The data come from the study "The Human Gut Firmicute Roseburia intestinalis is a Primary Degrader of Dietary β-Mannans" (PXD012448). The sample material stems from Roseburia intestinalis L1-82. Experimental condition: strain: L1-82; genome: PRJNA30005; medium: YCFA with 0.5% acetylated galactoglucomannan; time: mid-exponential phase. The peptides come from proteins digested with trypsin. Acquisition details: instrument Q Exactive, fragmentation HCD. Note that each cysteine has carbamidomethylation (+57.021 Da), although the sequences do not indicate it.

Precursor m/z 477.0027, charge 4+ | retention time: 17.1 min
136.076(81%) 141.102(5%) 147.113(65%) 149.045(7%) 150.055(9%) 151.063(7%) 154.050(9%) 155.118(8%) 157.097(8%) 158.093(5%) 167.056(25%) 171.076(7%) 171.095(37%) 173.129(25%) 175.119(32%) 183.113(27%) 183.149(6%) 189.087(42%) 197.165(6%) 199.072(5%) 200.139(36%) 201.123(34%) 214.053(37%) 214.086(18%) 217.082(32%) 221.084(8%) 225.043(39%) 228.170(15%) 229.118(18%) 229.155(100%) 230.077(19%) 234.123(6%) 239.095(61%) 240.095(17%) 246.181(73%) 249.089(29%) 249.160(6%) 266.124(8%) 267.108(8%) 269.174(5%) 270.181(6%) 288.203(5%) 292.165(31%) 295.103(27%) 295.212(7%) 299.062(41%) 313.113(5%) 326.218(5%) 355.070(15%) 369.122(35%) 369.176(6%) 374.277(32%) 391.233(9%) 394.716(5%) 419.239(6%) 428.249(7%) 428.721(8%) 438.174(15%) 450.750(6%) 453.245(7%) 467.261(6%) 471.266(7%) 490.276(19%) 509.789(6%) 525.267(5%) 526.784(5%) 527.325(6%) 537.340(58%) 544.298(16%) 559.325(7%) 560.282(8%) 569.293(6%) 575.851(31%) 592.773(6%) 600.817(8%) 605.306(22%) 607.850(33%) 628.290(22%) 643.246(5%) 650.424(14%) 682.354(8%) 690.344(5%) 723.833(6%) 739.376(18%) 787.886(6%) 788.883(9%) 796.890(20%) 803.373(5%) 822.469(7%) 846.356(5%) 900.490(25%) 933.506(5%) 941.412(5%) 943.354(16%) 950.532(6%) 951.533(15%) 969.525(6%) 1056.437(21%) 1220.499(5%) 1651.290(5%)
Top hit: AKLDNFEHQGDIYKVK - 0.99
Elemental formula: C86H133N23O26
Theoretical neutral mass: 1903.9792 Da
Precursor error: +1.3 ppm
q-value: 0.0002
Labelled peaks: 229.155 y(2)-NH3, 136.076 imm. Y, 246.181 y(2), 147.113 y(1), 537.340 y(4), 200.139 b(2), 374.277 y(3), 183.113 b(2)-NH3, 628.290 b(11) 2+, 796.890 y(13) 2+, 739.376 y(12) 2+, 544.298 y(9) 2+, 438.174 int HQGD, 228.170 y(2)-H2O, 650.424 y(5), 391.233 int YKV, 682.354 y(11) 2+, 428.249 b(4), 822.469 y(7), 295.212 b(3)-H2O, 950.532 y(8), 787.886 y(13)-H2O 2+, 467.261 y(8)-NH3 2+, 569.293 y(14) 3+, 933.506 y(8)-NH3, 525.267 b(5)-NH3, 269.174 y(4) 2+